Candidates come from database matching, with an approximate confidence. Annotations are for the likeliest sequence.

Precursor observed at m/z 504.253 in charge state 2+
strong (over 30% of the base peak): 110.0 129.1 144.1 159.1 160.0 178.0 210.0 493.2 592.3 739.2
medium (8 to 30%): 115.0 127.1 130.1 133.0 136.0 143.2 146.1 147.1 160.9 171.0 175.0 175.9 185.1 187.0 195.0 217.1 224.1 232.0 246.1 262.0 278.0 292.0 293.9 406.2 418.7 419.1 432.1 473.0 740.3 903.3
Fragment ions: y1-H2O 129.1; a2 144.1; y1 147.1; y2 246.1; y3 406.2; y7(2+) 418.7; y4 493.2; y5 592.3; y6 739.2; y6 13C 740.3
Top hit: NGPFVSC[Carbamidomethyl]VK, 0.99
Mods: carbamidomethylation on C7
Monoisotopic mass: 1006.4906 Da
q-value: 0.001
Observed mass: 1006.491 Da
Residues the ladder does not order: N1-G2

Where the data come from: Digestion enzyme: trypsin. Frag. method: HCD. Low-resolution MS/MS; allow 0.5 m/z on fragment masses.